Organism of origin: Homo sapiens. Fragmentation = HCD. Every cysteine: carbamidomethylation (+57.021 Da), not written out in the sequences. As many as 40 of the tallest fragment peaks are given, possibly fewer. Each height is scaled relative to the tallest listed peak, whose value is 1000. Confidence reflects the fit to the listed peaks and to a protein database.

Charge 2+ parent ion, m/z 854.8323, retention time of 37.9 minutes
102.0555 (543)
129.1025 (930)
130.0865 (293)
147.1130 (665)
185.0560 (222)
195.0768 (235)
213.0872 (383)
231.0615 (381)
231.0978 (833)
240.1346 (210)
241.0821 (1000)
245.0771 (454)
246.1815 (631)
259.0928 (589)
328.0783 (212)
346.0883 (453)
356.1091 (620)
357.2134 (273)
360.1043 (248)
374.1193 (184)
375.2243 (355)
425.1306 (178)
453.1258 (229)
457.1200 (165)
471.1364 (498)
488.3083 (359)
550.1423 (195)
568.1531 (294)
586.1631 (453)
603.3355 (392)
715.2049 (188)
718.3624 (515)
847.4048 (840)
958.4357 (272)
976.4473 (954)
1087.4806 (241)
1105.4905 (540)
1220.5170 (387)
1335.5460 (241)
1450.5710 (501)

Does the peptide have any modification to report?
No reportable modification.

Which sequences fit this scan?
* EEDDDEEEDDLEVK - 99%

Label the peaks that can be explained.
147.1130 y1
246.1815 y2
375.2243 y3
488.3083 y4
603.3355 y5
718.3624 y6
847.4048 y7
976.4473 y8
1105.4905 y9
1220.5170 y10
1335.5460 y11
1450.5710 y12
259.0928 b2
374.1193 b3
129.1025 y1-H2O
130.0865 y1-NH3
357.2134 y3-H2O
958.4357 y8-H2O
1087.4806 y9-H2O
241.0821 b2-H2O
356.1091 b3-H2O
471.1364 b4-H2O
586.1631 b5-H2O
715.2049 b6-H2O
102.0555 a1
231.0978 a2
231.0615 DD internal
245.0771 ED internal
346.0883 DDD internal
360.1043 EDD internal